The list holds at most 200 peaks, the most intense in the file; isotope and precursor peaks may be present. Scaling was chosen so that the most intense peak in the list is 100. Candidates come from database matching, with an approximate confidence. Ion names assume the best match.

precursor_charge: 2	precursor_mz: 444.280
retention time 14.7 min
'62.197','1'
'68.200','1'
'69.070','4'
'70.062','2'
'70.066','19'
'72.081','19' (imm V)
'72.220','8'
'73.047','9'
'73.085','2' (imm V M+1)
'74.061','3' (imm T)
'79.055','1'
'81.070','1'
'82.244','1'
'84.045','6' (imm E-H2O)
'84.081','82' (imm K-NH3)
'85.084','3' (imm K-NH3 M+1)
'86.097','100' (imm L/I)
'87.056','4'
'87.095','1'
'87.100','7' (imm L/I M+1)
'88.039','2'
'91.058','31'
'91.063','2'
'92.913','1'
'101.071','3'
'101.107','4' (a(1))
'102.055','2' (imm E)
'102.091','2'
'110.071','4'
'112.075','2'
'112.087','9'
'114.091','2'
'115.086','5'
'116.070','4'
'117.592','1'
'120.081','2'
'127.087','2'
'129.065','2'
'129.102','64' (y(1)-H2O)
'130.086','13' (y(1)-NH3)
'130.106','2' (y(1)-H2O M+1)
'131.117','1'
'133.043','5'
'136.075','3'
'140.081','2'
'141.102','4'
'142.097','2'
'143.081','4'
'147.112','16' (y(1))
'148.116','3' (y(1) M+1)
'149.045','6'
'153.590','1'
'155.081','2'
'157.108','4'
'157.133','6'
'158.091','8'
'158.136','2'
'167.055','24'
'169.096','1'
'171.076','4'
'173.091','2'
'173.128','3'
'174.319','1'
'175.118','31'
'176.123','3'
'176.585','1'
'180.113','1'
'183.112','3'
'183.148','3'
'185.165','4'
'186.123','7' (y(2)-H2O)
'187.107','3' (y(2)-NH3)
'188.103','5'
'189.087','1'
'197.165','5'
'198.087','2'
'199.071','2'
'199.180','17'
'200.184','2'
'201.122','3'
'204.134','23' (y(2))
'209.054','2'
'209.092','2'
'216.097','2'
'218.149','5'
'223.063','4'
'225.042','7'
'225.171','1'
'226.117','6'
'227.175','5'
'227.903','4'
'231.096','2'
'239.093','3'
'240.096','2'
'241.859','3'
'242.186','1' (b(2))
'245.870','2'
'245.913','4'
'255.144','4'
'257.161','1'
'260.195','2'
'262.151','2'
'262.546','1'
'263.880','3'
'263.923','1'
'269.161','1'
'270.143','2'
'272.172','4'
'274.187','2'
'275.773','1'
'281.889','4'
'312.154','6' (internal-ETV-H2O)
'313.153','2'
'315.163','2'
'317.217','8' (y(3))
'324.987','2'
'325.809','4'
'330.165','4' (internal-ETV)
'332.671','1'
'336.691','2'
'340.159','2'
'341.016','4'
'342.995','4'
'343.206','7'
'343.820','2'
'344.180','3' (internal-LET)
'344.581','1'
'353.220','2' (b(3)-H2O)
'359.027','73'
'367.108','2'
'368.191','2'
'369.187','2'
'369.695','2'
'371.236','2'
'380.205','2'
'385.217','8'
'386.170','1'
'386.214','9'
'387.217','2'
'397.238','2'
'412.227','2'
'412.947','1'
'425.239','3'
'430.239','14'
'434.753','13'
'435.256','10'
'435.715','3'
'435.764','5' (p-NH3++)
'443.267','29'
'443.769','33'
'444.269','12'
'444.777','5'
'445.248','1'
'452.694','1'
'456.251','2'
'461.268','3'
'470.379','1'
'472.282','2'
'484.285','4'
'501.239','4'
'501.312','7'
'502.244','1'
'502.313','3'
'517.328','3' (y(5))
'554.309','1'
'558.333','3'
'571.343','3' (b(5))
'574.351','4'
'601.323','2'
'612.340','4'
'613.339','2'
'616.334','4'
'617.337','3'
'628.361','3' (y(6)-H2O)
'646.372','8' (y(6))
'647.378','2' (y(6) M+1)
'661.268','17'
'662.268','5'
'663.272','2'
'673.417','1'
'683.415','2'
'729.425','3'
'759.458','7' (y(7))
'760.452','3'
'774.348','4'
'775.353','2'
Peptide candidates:
1. KLETVIGK (confidence 0.99)
Elemental formula: C40H74N10O12
Matched intensity: 36%
Cleavages seen: 6 of 7
Organism: Nitrospira moscoviensis
Observed mass: 886.545 Da
Order not fixed by the main ion series: T4-V5
Another precursor seems to contribute: RLDVQVR (2+, m/z 443.27): y(1) 175.118, y(2) 274.187, b(3) 385.217, b(4) 484.285, y(4) 501.312, b(5) 612.340, y(5) 616.334, y(6) 729.425

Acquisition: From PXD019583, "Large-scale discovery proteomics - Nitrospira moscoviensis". The sample derives from Nitrospira moscoviensis. The enzyme used for digestion was trypsin. Data were collected on Q Exactive.